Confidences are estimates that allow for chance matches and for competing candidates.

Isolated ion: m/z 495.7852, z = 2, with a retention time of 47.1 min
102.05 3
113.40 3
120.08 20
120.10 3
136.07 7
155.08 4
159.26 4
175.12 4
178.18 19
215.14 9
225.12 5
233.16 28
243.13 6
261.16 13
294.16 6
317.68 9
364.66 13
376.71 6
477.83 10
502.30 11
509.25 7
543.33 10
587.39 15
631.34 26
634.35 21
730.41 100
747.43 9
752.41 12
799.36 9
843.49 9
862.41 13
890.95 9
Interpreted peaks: 175.12 = y1 | 502.30 = y4 | 631.34 = y5 | 730.41 = y6 | 843.49 = y7 | 261.16 = b2 | 233.16 = a2 | 120.08 = immonium F
Sequence: FLVEEVVR (confidence 98%)
Modified residues: none
Mass error: +1.3 ppm
Matched intensity: 50%
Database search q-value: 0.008
Protein's organism: Drosophila melanogaster
Neutral mass: 989.556 Da
Residues whose order the peaks leave open: E5-V7

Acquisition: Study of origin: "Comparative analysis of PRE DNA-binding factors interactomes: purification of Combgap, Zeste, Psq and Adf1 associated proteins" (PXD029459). Material from Drosophila melanogaster was analysed. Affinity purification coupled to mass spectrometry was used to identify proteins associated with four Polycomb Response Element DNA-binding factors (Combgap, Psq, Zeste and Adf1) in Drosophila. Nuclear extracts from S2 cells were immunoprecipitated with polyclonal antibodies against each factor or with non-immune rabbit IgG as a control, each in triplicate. Recorded for this sample: strain: S2 cells; material: nuclear extract; extract: immunoprecipitation eluate. Proteolysis was carried out with trypsin. Source instrument: Orbitrap Fusion Lumos.